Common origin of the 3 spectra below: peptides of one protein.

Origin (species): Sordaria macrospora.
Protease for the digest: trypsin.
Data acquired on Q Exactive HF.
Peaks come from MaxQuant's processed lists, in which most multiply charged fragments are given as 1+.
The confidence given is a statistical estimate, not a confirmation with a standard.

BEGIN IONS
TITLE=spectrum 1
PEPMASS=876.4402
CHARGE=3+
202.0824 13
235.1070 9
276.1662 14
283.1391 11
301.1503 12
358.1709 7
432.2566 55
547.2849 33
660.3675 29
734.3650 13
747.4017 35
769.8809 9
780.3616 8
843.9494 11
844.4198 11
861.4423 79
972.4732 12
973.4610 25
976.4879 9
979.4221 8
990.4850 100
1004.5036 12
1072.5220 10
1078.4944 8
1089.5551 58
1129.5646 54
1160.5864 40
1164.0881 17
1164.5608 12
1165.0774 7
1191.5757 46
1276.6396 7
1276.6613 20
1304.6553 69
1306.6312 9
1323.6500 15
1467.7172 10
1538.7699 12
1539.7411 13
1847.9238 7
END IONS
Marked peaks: 276.1662 y2 +TR; 432.2566 y4 +GV; 547.2849 y5 +D; 660.3675 y6 +I; 747.4017 y7 +S; 861.4423 y8 +N; 990.4850 y9 +E; 1089.5551 y10 +V; 1160.5864 y11 +A; 1323.6500 y12 +Y; 1847.9238 y18; 1164.0881 y23++; 202.0824 b2 +NS; 301.1503 b3 +V; 358.1709 b4 +G; 780.3616 b8; 976.4879 b10 +PV; 1191.5757 b13 +TGG; 1304.6553 b14 +I; 1467.7172 b15 +Y; 734.3650 b15++; 1538.7699 b16 +A; 769.8809 b16++; 844.4198 y8-NH3; 972.4732 y9-H2O; 973.4610 y9-NH3; 1072.5220 y10-NH3; 1306.6312 y12-NH3; 283.1391 b3-H2O; 1276.6613 a14; 235.1070 int. YA
First choice: NSVGVGEHPVTGGIYAVENSIDGVTR
Probability correct: 99%
Alternatives: none found

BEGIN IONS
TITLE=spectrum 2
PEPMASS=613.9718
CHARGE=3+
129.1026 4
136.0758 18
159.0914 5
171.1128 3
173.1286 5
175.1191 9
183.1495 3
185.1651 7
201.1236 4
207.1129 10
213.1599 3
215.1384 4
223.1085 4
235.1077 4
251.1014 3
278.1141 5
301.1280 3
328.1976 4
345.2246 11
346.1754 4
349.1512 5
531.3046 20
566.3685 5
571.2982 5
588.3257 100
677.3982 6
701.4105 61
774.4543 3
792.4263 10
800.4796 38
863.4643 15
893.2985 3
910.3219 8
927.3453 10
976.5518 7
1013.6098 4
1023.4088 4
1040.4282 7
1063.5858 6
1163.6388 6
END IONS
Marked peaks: 175.1191 y1 +R; 345.2246 y3 +GL; 531.3046 y4 +W; 588.3257 y5 +G; 701.4105 y6 +L; 800.4796 y7 +V; 235.1077 b2 +AY; 349.1512 b3 +N; 927.3453 b8; 1040.4282 b9 +I; 328.1976 y3-NH3; 571.2982 y5-NH3; 910.3219 b8-NH3; 1023.4088 b9-NH3; 207.1129 a2; 171.1128 int. GI; 185.1651 int. IV-CO; 213.1599 int. IV; 278.1141 int. YN; 301.1280 int. GWG; 136.0758 imm(Y); 159.0914 imm(W)
First choice: AYNYNEDGIVLGWGLR
Probability correct: 99%
Alternatives: none found

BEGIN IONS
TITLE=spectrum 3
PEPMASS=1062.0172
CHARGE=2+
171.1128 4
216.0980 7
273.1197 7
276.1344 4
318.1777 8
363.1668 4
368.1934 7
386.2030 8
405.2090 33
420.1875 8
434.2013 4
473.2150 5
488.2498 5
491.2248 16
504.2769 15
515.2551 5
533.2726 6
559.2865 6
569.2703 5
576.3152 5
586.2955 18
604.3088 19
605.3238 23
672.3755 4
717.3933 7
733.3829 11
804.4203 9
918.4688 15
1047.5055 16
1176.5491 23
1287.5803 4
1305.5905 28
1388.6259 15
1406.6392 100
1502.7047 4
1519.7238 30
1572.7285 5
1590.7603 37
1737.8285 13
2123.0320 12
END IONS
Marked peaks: 318.1777 y3 +GNK; 405.2090 y4 +S; 504.2769 y5 +V; 605.3238 y6 +T; 733.3829 y7 +Q; 804.4203 y8 +A; 918.4688 y9 +N; 1047.5055 y10 +E; 1176.5491 y11 +E; 1305.5905 y12 +E; 1406.6392 y13 +T; 1519.7238 y14 +I; 1590.7603 y15 +A; 1737.8285 y16 +F; 171.1128 b2 +IG; 386.2030 b4 +SQ; 533.2726 b5 +F; 604.3088 b6 +A; 717.3933 b7 +I; 1287.5803 y12-H2O; 1388.6259 y13-H2O; 1502.7047 y14-NH3; 368.1934 b4-H2O; 586.2955 b6-H2O; 576.3152 a6; 2123.0320 precursor; 216.0980 int. SQ; 273.1197 int. GSQ; 276.1344 int. QF; 363.1668 int. SQF; 420.1875 int. GSQF; 434.2013 int. SQFA
First choice: IGSQFAITEEENAQTVSGNK
Probability correct: 99%
Alternatives: none found

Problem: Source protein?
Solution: Pyrroloquinoline quinone-dependent pyranose dehydrogenase beta-propeller domain-containing protein (SMACR_09305, A0A8S8ZWW0).

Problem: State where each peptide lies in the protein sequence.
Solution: AYNYNEDGIVLGWGLR (201-216), NSVGVGEHPVTGGIYAVENSIDGVTR (217-242), IGSQFAITEEENAQTVSGNK (295-314).

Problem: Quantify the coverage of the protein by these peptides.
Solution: The peptides include 62 of the 492 residues of the protein (13%).